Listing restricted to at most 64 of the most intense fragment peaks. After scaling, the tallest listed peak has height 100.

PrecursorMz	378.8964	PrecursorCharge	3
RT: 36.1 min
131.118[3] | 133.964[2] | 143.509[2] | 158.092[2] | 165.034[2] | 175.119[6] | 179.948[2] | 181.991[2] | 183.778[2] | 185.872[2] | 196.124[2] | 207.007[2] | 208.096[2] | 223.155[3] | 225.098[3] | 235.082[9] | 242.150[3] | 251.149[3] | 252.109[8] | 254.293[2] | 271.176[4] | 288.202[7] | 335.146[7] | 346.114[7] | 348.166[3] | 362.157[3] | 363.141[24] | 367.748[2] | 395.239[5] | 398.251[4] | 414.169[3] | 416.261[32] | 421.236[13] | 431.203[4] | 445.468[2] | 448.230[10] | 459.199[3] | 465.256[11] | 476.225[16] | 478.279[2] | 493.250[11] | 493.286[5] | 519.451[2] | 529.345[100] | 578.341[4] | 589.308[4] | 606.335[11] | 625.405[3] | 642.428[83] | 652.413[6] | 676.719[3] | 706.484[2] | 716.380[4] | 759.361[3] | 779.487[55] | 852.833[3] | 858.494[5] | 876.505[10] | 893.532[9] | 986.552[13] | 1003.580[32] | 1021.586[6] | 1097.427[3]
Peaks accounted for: [(175.119, "y1"), (288.202, "y2"), (416.261, "y3"), (529.345, "y4"), (642.428, "y5"), (779.487, "y6"), (893.532, "y7"), (1021.586, "y8"), (242.150, "b2"), (493.250, "b4"), (606.335, "b5"), (158.092, "y1-NH3"), (271.176, "y2-NH3"), (398.251, "y3-H2O"), (625.405, "y5-NH3"), (876.505, "y7-NH3"), (476.225, "b4-NH3"), (589.308, "b5-NH3"), (465.256, "a4"), (578.341, "a5"), (223.155, "int(HL-CO)"), (251.149, "int(HL)"), (252.109, "int(NH)"), (478.279, "int(NHLI)")]
Best candidate: LQNHLIQLR [0.99]
Modified residues: none; Elemental formula: C50H87N17O13; Monoisotopic mass: 1133.6669 Da; Cleavages seen: 8 of 8; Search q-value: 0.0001; Source protein: Septation ring formation regulator EzrA (ezrA, P64002); Taxon: Staphylococcus aureus; Order not shown by the fragments: none

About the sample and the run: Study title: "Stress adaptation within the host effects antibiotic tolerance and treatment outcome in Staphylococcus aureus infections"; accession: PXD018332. The analysed material came from Staphylococcus aureus. Sample details: extract: insoluble protein fraction, trypsin digest. Protease used: trypsin. The mass spectrometer used for acquisition was Q Exactive.